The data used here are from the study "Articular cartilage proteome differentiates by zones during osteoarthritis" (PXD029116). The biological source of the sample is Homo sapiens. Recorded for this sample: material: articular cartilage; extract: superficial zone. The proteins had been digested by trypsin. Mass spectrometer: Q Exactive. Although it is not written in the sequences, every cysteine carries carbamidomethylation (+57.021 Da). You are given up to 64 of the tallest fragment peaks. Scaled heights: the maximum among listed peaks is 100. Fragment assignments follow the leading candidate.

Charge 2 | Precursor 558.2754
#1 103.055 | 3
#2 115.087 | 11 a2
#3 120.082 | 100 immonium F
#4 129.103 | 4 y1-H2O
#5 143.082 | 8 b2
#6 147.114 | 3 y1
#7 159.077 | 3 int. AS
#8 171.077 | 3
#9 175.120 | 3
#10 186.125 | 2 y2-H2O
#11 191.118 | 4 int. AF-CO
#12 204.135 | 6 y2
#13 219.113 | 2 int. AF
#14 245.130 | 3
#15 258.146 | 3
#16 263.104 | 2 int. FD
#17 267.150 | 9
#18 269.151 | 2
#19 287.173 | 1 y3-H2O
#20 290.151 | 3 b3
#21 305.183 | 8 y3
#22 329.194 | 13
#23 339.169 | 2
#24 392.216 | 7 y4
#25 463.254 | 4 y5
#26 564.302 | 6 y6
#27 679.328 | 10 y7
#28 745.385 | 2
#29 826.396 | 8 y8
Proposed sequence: AAFFDTASTGK 99%
Elemental formula: C50H74N12O17 | Theoretical neutral mass: 1114.5295 Da | Precursor mass error: +6.1 ppm | Explained intensity: 82% | From protein: Fibrinogen alpha chain (FGA, P02671) | Protein positions: 517-527 | Organism: Homo sapiens | Neutral mass: 1114.536 Da | Termini: one end was not made by the enzyme